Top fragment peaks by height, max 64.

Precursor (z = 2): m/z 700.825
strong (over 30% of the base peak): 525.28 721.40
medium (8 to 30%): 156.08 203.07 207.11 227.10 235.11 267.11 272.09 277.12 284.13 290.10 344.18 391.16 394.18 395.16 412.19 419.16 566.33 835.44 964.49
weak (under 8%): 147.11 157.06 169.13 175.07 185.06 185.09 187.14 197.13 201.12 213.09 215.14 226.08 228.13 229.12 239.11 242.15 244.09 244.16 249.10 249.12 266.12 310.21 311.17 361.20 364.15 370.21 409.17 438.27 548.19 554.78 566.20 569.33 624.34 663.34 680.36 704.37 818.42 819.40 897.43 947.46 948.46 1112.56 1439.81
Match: SDSFENPVLQQH, near certain, 99%
Modified residues: none
Formula: C60H89N17O22
Theoretical neutral mass: 1399.6368 Da
Intensity explained: 80%
Backbone bonds with an ion: 10 of 11
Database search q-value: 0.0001
Source protein: X-ray repair cross-complementing protein 6 (XRCC6, P12956)
Location: 475-486
Taxon: Homo sapiens
Observed mass: 1399.635 Da
Termini: one end was not made by the enzyme
Fragment ions:
- 156.08: y1
- 169.13: internal PV-CO
- 175.07: a2
- 185.06: b2-H2O
- 197.13: internal PV
- 203.07: b2
- 207.11: internal SF-CO
- 226.08: internal EN-H2O
- 235.11: internal SF
- 242.15: internal LQ
- 244.09: internal EN
- 249.12: internal FE-CO
- 266.12: y2-H2O
- 267.11: y2-NH3
- 272.09: b3-H2O
- 277.12: internal FE
- 284.13: y2
- 290.10: b3
- 310.21: internal PVL
- 311.17: internal NPV
- 361.20: y6^2
- 364.15: internal SFE
- 370.21: internal LQQ
- 391.16: internal FEN
- 395.16: y3-NH3
- 412.19: y3
- 419.16: b4-H2O
- 438.27: internal PVLQ
- 525.28: y4
- 548.19: b5-H2O
- 566.20: b5
- 566.33: internal PVLQQ
- 624.34: y5
- 704.37: y6-NH3
- 721.40: y6
- 818.42: y7-NH3
- 835.44: y7
- 947.46: y8-NH3
- 948.46: y8-NH3 iso1
- 964.49: y8

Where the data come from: organism=Homo sapiens. Recorded for this sample: strain: LS174T; material: colon epithelial cell line. Proteins were subjected to digestion with trypsin. Instrument: Q Exactive. Note that fragments of known charge are reported as if singly charged.